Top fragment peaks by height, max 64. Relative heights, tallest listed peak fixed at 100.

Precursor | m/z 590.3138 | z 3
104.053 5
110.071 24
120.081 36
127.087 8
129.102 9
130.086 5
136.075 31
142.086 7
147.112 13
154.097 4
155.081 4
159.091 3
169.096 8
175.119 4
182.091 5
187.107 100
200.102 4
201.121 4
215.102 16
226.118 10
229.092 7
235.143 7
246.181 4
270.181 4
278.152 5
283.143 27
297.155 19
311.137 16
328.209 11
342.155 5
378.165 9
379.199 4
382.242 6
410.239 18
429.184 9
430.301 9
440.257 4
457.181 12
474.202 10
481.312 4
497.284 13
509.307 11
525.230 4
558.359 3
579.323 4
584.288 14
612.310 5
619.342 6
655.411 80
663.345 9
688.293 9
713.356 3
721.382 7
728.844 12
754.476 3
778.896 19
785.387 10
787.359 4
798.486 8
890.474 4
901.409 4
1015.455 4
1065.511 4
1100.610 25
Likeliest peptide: FYYVDVNNVPQALVK
Certainty: very strong
Other contenders: none found
Chemical formula: C84H125N19O23 | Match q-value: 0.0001
Matched peaks:
104.053 5 unknown
110.071 24 unknown
120.081 36 immonium F
127.087 8 unknown
129.102 9 y1-H2O
130.086 5 y1-NH3
136.075 31 immonium Y
142.086 7 unknown
147.112 13 y1
154.097 4 unknown
155.081 4 unknown
159.091 3 unknown
169.096 8 unknown
175.119 4 unknown
182.091 5 unknown
187.107 100 unknown
200.102 4 unknown
201.121 4 unknown
215.102 16 unknown
226.118 10 unknown
229.092 7 unknown
235.143 7 unknown
246.181 4 y2
270.181 4 unknown
278.152 5 unknown
283.143 27 a2
297.155 19 internal-PQA
311.137 16 b2
328.209 11 y6(2+)
342.155 5 unknown
378.165 9 internal-YVD
379.199 4 unknown
382.242 6 unknown
410.239 18 internal-PQAL
429.184 9 unknown
430.301 9 y4
440.257 4 unknown
457.181 12 unknown
474.202 10 b3
481.312 4 unknown
497.284 13 unknown
509.307 11 internal-PQALV
525.230 4 unknown
558.359 3 y5
579.323 4 unknown
584.288 14 unknown
612.310 5 unknown
619.342 6 unknown
655.411 80 y6
663.345 9 unknown
688.293 9 b5
713.356 3 unknown
721.382 7 y13-NH3(2+)
728.844 12 unknown
754.476 3 y7
778.896 19 unknown
785.387 10 unknown
787.359 4 b6
798.486 8 unknown
890.474 4 unknown
901.409 4 b7
1015.455 4 b8
1065.511 4 unknown
1100.610 25 unknown
Apparently also in the isolation window: DVDGFHPLNIGNLTMK (3+), giving b2 215.102, y2 278.152, y3 379.199, y6 663.345, y8 890.474, y10 1100.610

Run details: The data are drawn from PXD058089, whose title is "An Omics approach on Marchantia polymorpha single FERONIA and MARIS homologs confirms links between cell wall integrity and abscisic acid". Origin (species): Marchantia polymorpha. Sample details: run type: fraction series; material: thallus with rhizoids; pooled conditions: Tak-1, Tak-2, Mpfer-1, Mpmri-1; extract: strong cation exchange fractionation; fraction: SCX fraction 7. Proteolysis was carried out with trypsin. Note that the data were acquired on Q Exactive Plus with HCD fragmentation.